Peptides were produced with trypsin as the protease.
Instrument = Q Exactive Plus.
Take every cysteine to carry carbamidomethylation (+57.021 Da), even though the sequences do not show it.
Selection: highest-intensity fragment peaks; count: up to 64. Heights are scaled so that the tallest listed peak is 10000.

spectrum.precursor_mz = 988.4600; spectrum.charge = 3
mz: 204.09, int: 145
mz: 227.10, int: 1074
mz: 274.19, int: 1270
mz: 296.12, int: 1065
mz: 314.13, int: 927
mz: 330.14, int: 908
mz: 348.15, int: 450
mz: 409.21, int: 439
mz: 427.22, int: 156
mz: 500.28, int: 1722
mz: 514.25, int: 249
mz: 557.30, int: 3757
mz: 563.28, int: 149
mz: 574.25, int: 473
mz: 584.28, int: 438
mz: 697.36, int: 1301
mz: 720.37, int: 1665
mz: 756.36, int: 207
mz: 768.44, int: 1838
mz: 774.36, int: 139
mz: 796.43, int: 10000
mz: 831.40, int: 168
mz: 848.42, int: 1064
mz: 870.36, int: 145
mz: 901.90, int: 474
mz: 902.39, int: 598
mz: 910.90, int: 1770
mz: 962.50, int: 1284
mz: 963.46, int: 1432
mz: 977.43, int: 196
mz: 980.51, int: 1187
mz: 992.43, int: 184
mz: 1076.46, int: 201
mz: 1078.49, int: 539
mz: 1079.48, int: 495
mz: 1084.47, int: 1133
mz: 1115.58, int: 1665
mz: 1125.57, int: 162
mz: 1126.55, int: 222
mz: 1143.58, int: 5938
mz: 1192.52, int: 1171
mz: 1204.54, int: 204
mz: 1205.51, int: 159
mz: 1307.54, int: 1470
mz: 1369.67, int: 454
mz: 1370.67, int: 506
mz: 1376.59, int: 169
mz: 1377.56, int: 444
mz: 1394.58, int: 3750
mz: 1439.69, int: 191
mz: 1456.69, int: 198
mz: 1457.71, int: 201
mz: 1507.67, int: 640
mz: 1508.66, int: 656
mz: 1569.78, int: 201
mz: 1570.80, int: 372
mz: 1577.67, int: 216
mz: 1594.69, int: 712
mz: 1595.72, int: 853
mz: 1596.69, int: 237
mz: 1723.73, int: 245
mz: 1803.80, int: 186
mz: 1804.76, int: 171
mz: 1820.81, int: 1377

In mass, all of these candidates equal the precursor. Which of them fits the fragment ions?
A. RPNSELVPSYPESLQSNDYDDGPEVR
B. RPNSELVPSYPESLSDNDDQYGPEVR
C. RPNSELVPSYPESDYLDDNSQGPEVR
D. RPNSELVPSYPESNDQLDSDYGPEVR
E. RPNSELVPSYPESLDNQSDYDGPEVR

B, i.e. RPNSELVPSYPESLSDNDDQYGPEVR. Matched b and y fragment ions: 19 for A, 25 for B, 17 for C, 18 for D and 19 for E.

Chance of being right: 99%
Assignments: 227.10 internal PE | 274.19 y(2) | 296.12 internal PES-H2O | 314.13 internal PES | 330.14 internal PSY-H2O | 348.15 internal PSY | 427.22 internal PESL | 500.28 y(4) | 514.25 internal PESLS | 557.30 y(5) | 563.28 b(10)-H2O^2 | 574.25 internal PSYPE | 584.28 b(5) | 697.36 b(6) | 720.37 y(6) | 768.44 a(7) | 796.43 b(7) | 831.40 y(7)-NH3 | 848.42 y(7) | 901.90 y(16)-H2O^2 | 902.39 y(16)-NH3^2 | 910.90 y(16)^2 | 962.50 b(9)-H2O | 963.46 y(8) | 980.51 b(9) | 992.43 y(17)^2 | 1078.49 y(9) | 1084.47 y(19)^2 | 1115.58 a(10) | 1125.57 b(10)-H2O | 1126.55 b(10)-NH3 | 1143.58 b(10) | 1192.52 y(10) | 1307.54 y(11) | 1369.67 b(12) | 1370.67 b(12)+i | 1377.56 y(12)-NH3 | 1394.58 y(12) | 1439.69 b(13)-NH3 | 1456.69 b(13) | 1507.67 y(13) | 1508.66 y(13)+i | 1569.78 b(14) | 1570.80 b(14)+i | 1577.67 y(14)-NH3 | 1594.69 y(14) | 1723.73 y(15) | 1820.81 y(16)